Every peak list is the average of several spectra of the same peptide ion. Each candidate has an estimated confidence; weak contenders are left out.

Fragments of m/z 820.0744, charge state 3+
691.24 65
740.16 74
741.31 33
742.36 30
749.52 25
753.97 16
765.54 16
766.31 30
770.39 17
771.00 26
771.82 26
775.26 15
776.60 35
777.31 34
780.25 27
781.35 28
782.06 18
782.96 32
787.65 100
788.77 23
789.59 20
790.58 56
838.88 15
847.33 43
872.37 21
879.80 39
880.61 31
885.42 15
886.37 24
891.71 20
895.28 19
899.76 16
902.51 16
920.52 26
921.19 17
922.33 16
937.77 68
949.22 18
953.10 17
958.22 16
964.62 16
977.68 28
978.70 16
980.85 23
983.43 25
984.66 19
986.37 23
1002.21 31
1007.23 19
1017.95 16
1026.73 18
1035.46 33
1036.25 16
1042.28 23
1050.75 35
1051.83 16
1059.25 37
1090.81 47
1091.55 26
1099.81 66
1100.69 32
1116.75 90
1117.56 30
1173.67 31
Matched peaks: 886.37 y7; 983.43 y8 +P; 740.16 y13^2+; 790.58 y14^2+ +T; 847.33 y15^2+ +L; 920.52 y16^2+ +F; 1035.46 y18^2+ +DN; 766.31 b6; 885.42 y8-H3PO4; 977.68 y17^2+ or b17-H2O^2+; 986.37 b17^2+ or y18-H3PO4^2+; 1050.75 b19-H3PO4^2+ or y19-H3PO4^2+; 1099.81 y19^2+ or b19^2+; 787.65 parent-H3PO4^3+
Rank 1: LFEDNFLTPNGVKPTMS[+79.9663]LINK (low, 60%) or LFEDNFLTPNGVKPT[+79.9663]MSLINK (very low, 30%) or LFEDNFLT[+79.9663]PNGVKPTMSLINK (very low, 5%)
The site of the modification is ambiguous.

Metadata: Taxonomy: Plasmodium falciparum. Fragmentation type: CID. Low-resolution MS/MS; allow 0.5 m/z on fragment masses.